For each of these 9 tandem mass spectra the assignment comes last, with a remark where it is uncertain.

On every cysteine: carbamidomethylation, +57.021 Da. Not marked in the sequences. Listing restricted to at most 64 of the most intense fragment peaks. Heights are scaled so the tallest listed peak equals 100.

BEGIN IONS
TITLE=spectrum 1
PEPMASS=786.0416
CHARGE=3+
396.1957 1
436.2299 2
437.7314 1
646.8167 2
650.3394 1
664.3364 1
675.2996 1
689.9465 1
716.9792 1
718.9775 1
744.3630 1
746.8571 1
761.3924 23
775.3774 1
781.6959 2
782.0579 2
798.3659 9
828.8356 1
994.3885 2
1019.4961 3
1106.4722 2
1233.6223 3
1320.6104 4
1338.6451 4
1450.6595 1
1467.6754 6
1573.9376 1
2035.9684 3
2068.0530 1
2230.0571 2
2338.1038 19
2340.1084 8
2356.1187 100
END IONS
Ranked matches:
  QCYFHQFLK[hydroxyisobutyryl]EQPDLNFR	low, 40%
Peak identities:
- y3+, 436.2299
- y5+, 664.3364
- y6-NH3+, 744.3630
- y6+, 761.3924
- b11++, 798.3659
- b7-NH3+, 994.3885
- b8-H2O+, 1106.4722
- b9-H2O+, 1320.6104
- b9+, 1338.6451
- b10-NH3+, 1450.6595
- b10+, 1467.6754
- y15+, 2068.0530
- p+, 2356.1187

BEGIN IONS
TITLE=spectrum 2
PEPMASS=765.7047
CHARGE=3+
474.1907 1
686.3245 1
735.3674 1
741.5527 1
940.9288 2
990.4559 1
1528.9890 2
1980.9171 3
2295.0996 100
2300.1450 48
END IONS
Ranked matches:
  TK[hydroxyisobutyryl]VDSDITNEADGKPQTFDK	low, 40%
Peak identities:
- y6+, 735.3674
- y17++, 940.9288
- y18++, 990.4559
- p+, 2295.0996

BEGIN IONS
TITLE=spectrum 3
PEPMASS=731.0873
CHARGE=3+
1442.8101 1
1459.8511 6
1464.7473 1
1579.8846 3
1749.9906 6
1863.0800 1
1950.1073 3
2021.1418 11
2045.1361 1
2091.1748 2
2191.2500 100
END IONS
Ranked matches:
  VAASLGIHTIK[hydroxyisobutyryl]VDRPETAVK	very low, 30%
Peak identities:
- y13+, 1579.8846
- y15+, 1749.9906
- y16+, 1863.0800
- y17+, 1950.1073
- y18+, 2021.1418
- b19+, 2045.1361
- p+, 2191.2500

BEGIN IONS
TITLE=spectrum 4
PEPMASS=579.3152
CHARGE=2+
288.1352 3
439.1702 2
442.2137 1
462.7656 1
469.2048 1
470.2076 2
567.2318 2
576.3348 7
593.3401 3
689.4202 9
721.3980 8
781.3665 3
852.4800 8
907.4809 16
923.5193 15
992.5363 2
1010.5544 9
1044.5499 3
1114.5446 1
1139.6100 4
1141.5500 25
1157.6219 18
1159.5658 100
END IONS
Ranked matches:
  FSAYIK[hydroxyisobutyryl]NTK	high, 85%
PTMs: hydroxyisobutyrylation on K6
Calculated mass: 1156.6128 Da
Precursor mass error: +2.6 ppm
Backbone bonds with an ion: 5 of 8
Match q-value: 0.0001
Protein: Chloride intracellular channel protein 5 (Clic5, Q8BXK9)
Residues the ladder does not order: K6-K9
Peak identities:
- b3-H2O+, 288.1352
- b4+, 469.2048
- y4+, 576.3348
- y5+, 689.4202
- y6+, 852.4800
- y7+, 923.5193
- y8-H2O+, 992.5363
- y8+, 1010.5544
- p+, 1157.6219

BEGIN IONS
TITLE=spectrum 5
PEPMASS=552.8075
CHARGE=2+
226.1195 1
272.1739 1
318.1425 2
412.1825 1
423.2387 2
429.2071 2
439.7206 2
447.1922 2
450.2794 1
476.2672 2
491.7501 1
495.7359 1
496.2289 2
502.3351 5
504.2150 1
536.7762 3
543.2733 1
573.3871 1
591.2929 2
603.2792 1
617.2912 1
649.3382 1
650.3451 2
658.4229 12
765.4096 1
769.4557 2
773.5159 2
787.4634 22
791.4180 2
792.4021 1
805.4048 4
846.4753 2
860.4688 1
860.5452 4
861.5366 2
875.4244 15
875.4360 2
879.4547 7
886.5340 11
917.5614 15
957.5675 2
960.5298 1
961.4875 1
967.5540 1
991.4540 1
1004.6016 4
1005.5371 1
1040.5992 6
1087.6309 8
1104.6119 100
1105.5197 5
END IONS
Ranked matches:
  M[Oxidation]AVEGVLK[hydroxyisobutyryl]R	high, 90%
PTMs: oxidation on M1 and hydroxyisobutyrylation on K8
Calculated mass: 1103.6009 Da
Precursor mass error: -0.4 ppm
Backbone bonds with an ion: 6 of 8
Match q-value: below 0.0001
Protein: von Willebrand factor A domain-containing protein 8 (Vwa8, Q8CC88)
Residues the ladder does not order: L7-R9
Peak identities:
- b3+, 318.1425
- b4+, 447.1922
- y3+, 502.3351
- b5+, 504.2150
- b6+, 603.2792
- y5+, 658.4229
- y6-H2O+, 769.4557
- y6+, 787.4634
- y7+, 886.5340
- y8+, 957.5675
- p+, 1104.6119

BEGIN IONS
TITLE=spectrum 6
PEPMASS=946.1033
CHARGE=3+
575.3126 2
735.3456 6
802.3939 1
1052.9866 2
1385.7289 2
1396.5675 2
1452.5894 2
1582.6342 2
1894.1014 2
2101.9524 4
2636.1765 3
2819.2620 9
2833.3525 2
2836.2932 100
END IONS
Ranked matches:
  TVQTDVHFLK[hydroxyisobutyryl]EGCGDDNVCNSNLK	very low, 35%
Peak identities:
- y5+, 575.3126
- y6+, 735.3456
- y13+, 1452.5894
- b18+, 2101.9524
- y22+, 2636.1765
- p+, 2836.2932

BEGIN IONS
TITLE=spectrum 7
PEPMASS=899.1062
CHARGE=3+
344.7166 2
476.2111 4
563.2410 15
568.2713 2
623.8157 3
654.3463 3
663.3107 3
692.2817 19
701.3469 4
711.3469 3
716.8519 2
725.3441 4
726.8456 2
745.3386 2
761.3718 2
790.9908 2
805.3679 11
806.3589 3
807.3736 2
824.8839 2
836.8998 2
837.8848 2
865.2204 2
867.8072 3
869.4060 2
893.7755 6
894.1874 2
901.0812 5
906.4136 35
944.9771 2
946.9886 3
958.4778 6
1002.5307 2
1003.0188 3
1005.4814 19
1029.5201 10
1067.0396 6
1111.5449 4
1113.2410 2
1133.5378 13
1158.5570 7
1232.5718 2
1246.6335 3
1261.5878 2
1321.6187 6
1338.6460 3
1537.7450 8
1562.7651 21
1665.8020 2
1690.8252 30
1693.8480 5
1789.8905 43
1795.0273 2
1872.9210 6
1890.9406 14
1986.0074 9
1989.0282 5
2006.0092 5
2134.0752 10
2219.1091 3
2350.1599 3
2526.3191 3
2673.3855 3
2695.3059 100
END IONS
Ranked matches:
  TLDREEK[hydroxyisobutyryl]AEYQLQVTLESEDGR	moderate, 75%
Peak identities:
- y4+, 476.2111
- y5+, 563.2410
- y11++, 623.8157
- y6+, 692.2817
- b11++, 725.3441
- y7+, 805.3679
- y14-H2O++, 824.8839
- b13-H2O++, 836.8998
- y15++, 869.4060
- y8+, 906.4136
- b7+, 958.4778
- y9+, 1005.4814
- b8+, 1029.5201
- b17++, 1067.0396
- y10+, 1133.5378
- b9+, 1158.5570
- b20++, 1232.5718
- y11+, 1246.6335
- b10+, 1321.6187
- y13+, 1537.7450
- b12+, 1562.7651
- b13+, 1690.8252
- b14+, 1789.8905
- b15-H2O+, 1872.9210
- b15+, 1890.9406
- b16-H2O+, 1986.0074
- p+, 2695.3059

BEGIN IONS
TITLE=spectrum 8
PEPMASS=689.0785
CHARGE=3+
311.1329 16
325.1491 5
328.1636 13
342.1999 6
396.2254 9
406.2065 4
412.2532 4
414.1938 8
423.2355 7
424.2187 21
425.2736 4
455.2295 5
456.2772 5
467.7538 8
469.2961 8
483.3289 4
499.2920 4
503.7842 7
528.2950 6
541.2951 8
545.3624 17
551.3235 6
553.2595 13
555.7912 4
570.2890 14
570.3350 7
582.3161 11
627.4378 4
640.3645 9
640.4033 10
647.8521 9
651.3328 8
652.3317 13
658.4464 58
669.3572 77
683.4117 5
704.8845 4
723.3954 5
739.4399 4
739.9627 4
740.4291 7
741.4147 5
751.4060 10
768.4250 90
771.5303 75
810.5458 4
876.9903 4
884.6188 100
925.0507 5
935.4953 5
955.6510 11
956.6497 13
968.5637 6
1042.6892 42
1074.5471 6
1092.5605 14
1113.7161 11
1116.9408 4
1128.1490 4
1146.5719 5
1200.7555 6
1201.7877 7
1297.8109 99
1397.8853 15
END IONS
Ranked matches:
  QAQIEVVPSASALIIK[hydroxyisobutyryl]ALK	high, 85%
PTMs: hydroxyisobutyrylation on K16
Calculated mass: 2064.2194 Da
Precursor mass error: -2.8 ppm
Backbone bonds with an ion: 12 of 18
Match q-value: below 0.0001
Protein: Large ribosomal subunit protein uL11 (Rpl12, P35979)
Residues the ladder does not order: Q1-Q3, I4-E5, K16-K19
Peak identities:
- b3-NH3+, 311.1329
- b3+, 328.1636
- internal IEV, 342.1999
- b4-H2O+, 423.2355
- b4-NH3+, 424.2187
- y4+, 545.3624
- b5-NH3+, 553.2595
- b5+, 570.2890
- y12-H2O++, 640.4033
- b6-NH3+, 652.3317
- y5+, 658.4464
- b6+, 669.3572
- p-NH3+++, 683.4117
- y14-NH3++, 739.9627
- a7+, 740.4291
- b7-NH3+, 751.4060
- b7+, 768.4250
- y6+, 771.5303
- y7+, 884.6188
- y17-NH3++, 925.0507
- b9-NH3+, 935.4953
- y8+, 955.6510
- y8+ iso1, 956.6497
- y9+, 1042.6892
- b11-H2O+, 1092.5605
- y10+, 1113.7161
- y11+, 1200.7555
- y12+, 1297.8109

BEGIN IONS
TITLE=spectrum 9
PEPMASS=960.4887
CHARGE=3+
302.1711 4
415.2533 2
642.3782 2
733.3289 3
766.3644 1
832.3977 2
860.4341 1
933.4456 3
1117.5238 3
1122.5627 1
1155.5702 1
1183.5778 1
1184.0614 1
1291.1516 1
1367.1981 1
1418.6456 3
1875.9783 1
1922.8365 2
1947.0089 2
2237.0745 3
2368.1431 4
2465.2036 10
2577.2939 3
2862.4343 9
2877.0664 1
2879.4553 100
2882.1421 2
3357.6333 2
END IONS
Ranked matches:
  SK[hydroxyisobutyryl]IVGAPMHDLLLWNNATVTTCHSK	high, 85%
PTMs: hydroxyisobutyrylation on K2
Calculated mass: 2878.4470 Da
Precursor mass error: -0.9 ppm
Backbone bonds with an ion: 11 of 24
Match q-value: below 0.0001
Protein: C-1-tetrahydrofolate synthase, cytoplasmic (Mthfd1, Q922D8)
Residues the ladder does not order: S1-K2, G5-A6, P7-D10, W14-N16, T20-K25
Peak identities:
- b2+, 302.1711
- b3+, 415.2533
- b6+, 642.3782
- y6+, 733.3289
- y13++, 766.3644
- y7+, 832.3977
- y8+, 933.4456
- b10+, 1122.5627
- y21++, 1183.5778
- y12+, 1418.6456
- b16+, 1875.9783
- b17+, 1947.0089
- y22+, 2465.2036
- p+, 2879.4553

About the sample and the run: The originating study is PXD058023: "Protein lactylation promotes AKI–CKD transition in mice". Sample origin: Mus musculus. Proteolytic enzyme: trypsin. Analysis was carried out on timsTOF Pro. Peaks come from MaxQuant's processed lists, in which most multiply charged fragments are given as 1+.